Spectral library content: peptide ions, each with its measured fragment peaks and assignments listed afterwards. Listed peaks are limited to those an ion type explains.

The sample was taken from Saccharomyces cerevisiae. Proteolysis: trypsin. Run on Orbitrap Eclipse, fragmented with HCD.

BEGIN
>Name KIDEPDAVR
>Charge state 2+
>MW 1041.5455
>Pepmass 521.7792
	345.223 [19] y3
	513.268 [15] parent-NH3^2
	557.303 [42] y5
	686.348 [28] y6
	801.374 [100] y7
	914.456 [69] y8
END
Match confidence: 0.99

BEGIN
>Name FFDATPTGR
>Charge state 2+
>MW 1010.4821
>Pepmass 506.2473
	175.119 [3] y1
	199.108 [2] internal TP
	263.101 [5] internal FD
	267.148 [55] a2
	295.143 [11] b2
	334.141 [3] internal FDA
	410.169 [15] b3
	413.212 [5] y4-NH3
	430.239 [36] y4
	531.286 [19] y5
	584.316 [2] y6-H2O
	602.323 [37] y6
	699.339 [7] y7-H2O
	717.350 [100] y7
	864.419 [22] y8
END
Match confidence: 0.99

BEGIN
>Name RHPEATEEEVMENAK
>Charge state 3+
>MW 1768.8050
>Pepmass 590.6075
	229.118 [39] internal EV
	294.168 [52] b2
	296.152 [43] b5^2
	346.675 [54] b6^2
	461.234 [55] y4
	475.715 [47] b8^2
	540.241 [74] b9^2
	592.275 [100] y5
	691.335 [60] y6
	692.336 [72] b6
	949.432 [63] y8
	1079.477 [53] b9
END
Match confidence: 0.99